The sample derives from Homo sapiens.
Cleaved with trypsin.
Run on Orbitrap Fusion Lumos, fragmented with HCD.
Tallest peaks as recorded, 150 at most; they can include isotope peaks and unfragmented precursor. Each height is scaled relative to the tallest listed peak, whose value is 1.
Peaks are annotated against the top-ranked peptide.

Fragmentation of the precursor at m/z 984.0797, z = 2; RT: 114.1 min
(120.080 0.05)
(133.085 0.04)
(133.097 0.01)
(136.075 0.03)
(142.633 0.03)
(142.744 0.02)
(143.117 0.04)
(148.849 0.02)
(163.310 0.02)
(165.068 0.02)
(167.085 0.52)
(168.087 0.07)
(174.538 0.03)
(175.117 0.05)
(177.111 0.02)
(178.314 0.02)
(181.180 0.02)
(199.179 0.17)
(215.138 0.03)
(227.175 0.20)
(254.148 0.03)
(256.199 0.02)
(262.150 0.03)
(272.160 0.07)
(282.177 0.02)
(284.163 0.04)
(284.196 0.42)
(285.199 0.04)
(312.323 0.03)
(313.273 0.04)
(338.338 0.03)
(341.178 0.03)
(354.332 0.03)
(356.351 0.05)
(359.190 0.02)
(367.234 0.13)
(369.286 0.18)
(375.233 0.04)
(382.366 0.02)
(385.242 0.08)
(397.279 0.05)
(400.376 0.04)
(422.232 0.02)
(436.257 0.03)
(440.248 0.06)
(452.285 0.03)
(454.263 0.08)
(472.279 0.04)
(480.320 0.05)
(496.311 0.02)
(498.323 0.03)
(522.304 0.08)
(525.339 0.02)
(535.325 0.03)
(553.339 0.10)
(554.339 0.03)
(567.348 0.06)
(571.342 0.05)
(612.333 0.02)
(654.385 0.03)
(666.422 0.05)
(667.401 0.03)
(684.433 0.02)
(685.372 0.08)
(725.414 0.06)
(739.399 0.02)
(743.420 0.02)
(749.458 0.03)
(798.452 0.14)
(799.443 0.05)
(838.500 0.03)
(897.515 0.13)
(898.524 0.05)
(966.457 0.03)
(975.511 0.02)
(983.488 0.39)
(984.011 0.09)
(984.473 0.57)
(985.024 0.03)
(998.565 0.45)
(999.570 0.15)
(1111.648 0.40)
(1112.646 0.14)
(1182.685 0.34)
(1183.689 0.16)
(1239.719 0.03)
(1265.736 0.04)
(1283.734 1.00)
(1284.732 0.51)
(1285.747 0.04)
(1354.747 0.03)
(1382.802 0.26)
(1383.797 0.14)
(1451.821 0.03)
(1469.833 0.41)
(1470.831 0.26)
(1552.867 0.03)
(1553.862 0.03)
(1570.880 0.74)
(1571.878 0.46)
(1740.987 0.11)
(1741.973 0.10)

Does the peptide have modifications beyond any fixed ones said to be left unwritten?
Nope.

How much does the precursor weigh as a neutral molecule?
Subtract 1.00728 from the m/z and multiply the result by 2: 1966.145 Da.

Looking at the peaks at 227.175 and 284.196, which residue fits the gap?
Peak-to-peak difference 57.021; matches glycine (G), residue mass 57.021.

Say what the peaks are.
175.117 -> y1 +R, 262.150 -> y2 +S, 375.233 -> y3 +L, 522.304 -> y4 +F, 685.372 -> y5 +Y, 798.452 -> y6 +L, 897.515 -> y7 +V, 998.565 -> y8 +T, 1111.648 -> y9 +I, 1182.685 -> y10 +A, 1283.734 -> y11 +T, 1382.802 -> y12 +V, 1469.833 -> y13 +S, 1570.880 -> y14 +T, 1740.987 -> y16 +GI, 227.175 -> b2 +IL, 284.196 -> b3 +G, 397.279 -> b4 +I, 498.323 -> b5 +T, 684.433 -> b7 +SV, 1451.821 -> y13-18, 1552.867 -> y14-18, 1553.862 -> y14-17, 480.320 -> b5-18, 567.348 -> b6-18, 666.422 -> b7-18, 838.500 -> b9-18, 199.179 -> a2, 256.199 -> a3, 369.286 -> a4, 215.138 -> IT internal, 254.148 -> GIT-18 internal, 272.160 -> GIT internal, 359.190 -> GITS internal, 385.242 -> LGIT internal, 120.080 -> F immonium, 136.075 -> Y immonium, 285.199 -> b3 M+1, 898.524 -> y7 M+1, 999.570 -> y8 M+1, 1112.646 -> y9 M+1, 1183.689 -> y10 M+1, 1284.732 -> y11 M+1, 1383.797 -> y12 M+1, 1470.831 -> y13 M+1, 1571.878 -> y14 M+1

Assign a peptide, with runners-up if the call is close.
* ILGITSVTAITVLYFLSR	99%